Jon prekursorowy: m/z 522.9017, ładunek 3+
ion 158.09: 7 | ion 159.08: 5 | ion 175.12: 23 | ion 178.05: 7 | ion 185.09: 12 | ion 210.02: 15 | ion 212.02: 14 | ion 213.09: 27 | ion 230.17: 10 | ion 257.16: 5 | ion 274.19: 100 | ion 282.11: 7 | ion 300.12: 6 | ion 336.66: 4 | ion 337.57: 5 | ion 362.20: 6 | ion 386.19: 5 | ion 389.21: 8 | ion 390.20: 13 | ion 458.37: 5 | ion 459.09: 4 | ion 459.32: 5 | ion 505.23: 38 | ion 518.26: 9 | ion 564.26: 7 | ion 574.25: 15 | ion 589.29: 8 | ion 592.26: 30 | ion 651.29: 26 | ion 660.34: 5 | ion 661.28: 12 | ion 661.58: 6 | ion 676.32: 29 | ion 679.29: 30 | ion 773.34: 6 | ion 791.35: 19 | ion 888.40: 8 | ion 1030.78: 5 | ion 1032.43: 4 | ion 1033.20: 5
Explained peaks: 175.12 y1; 274.19 y2; 389.21 y3; 518.26 y4; 589.29 y5; 676.32 y6; 791.35 y7; 888.40 y8; 390.20 b1; 505.23 b2; 592.26 b3; 679.29 b4; 158.09 y1-NH3; 257.16 y2-NH3; 773.34 y7-H2O; 574.25 b3-H2O; 661.28 b4-H2O; 362.20 a1; 564.26 a3; 651.29 a4; 159.08 internal-SA; 185.09 internal-SP; 213.09 internal-PD; 282.11 internal-SPD-H2O; 300.12 internal-SPD; 230.17 whole tag
Possible sequences:
1. (tmt)-C(cam)DSSPDSAEDVR 0.99
Cleavages seen: 11 of 11; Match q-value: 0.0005; From protein: Alpha-2-HS-glycoprotein (AHSG, P12763); Precursor neutral mass: 1565.683 Da; Order not shown by the fragments: none

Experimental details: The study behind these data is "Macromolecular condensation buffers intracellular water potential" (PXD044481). Taxonomy: Mus musculus. Conditions of this sample: material: primary lung fibroblasts; tmt channels: control, hypoosmotic, hyperosmotic, low temperature, high temperature (duplicates) mixed in one run. Digested with trypsin. Spectra were acquired by HCD fragmentation; the instrument was Q Exactive.